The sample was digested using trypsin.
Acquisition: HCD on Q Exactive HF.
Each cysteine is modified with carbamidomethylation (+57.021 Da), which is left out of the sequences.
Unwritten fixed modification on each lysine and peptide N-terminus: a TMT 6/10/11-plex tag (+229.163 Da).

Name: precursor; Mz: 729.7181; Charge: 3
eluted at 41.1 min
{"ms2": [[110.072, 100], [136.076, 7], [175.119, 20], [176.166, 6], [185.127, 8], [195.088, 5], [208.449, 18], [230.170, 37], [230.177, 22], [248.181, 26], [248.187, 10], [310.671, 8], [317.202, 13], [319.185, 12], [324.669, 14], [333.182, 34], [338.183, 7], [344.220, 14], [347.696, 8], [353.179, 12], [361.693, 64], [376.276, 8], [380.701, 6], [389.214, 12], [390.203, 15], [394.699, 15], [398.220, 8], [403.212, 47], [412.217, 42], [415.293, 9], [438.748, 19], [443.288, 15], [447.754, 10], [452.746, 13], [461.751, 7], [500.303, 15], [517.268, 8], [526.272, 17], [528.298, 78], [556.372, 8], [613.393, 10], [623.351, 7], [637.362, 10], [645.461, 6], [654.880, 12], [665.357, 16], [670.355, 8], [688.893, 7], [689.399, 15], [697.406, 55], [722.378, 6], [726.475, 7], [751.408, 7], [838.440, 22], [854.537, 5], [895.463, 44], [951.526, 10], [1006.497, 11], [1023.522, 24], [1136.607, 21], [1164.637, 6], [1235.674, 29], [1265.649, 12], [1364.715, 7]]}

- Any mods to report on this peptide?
  Modifications to report: none.

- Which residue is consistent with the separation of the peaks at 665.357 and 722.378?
  Delta = 57.021; match: glycine (G) (residue mass 57.021).

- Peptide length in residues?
  The peptide is 18 residues long.

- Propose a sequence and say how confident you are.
  1. SPNHGTVELQGSQTALYR - 0.99

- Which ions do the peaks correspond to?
  175.119 -> y1 +R, 338.183 -> y2 +Y, 623.351 -> y5 +TAL, 751.408 -> y6 +Q, 838.440 -> y7 +S, 895.463 -> y8 +G, 1023.522 -> y9 +Q, 1136.607 -> y10 +L, 1265.649 -> y11 +E, 1364.715 -> y12 +V, 317.202 -> b1 +S, 528.298 -> b3 +PN, 665.357 -> b4 +H, 333.182 -> b4^2, 722.378 -> b5 +G, 361.693 -> b5^2, 412.217 -> b6^2 +T, 461.751 -> b7^2 +V, 526.272 -> b8^2 +E, 1006.497 -> y9-NH3, 324.669 -> b4-NH3^2, 353.179 -> b5-NH3^2, 403.212 -> b6-H2O^2, 452.746 -> b7-H2O^2, 517.268 -> b8-H2O^2, 500.303 -> a3, 637.362 -> a4, 185.127 -> int AL, 195.088 -> int HG, 110.072 -> H immonium, 136.076 -> Y immonium, 230.170 -> cleaved tag

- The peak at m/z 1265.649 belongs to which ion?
  m/z: 1265.649 | Ion: y11 | Description: the last 11 residues (ELQGSQTALYR), charge 1+

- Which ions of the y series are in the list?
  y1, y2, y5, y6, y7, y8, y9, y10, y11 and y12.

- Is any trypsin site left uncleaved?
  The peptide contains none.